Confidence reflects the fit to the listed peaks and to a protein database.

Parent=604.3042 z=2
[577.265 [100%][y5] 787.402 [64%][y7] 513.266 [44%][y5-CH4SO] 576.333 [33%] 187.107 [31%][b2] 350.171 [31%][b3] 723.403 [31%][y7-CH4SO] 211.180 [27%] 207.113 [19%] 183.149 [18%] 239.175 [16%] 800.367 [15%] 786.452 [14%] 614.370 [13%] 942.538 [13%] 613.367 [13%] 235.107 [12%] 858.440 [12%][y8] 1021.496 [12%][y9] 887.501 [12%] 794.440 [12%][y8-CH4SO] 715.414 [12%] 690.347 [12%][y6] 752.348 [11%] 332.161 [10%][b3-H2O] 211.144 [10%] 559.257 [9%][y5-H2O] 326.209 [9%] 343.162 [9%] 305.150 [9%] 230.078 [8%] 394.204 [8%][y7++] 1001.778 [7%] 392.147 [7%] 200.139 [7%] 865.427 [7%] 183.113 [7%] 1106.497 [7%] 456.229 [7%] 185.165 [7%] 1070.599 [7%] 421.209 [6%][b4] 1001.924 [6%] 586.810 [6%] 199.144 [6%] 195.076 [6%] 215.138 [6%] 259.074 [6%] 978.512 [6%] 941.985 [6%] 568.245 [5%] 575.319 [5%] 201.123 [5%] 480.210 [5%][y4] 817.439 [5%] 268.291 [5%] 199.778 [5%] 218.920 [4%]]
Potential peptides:
#1 SVYAPLPGM[Oxidation]EK [99%]
Modified residues: oxidation on M9 | Molecular formula: C54H86N12O17S | Mass error: -1.3 ppm | Backbone bonds with an ion: 6 of 10 | Observed mass: 1206.594 Da | Order not shown by the fragments: S1-V2, G8-K11

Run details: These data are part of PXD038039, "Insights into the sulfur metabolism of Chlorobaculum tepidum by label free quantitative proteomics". The sample originates from Chlorobaculum tepidum TLS. Recorded for this sample: material: whole cell lysate; time: 40 hours post incubation. enzyme=trypsin. Precursor fragmentation: HCD.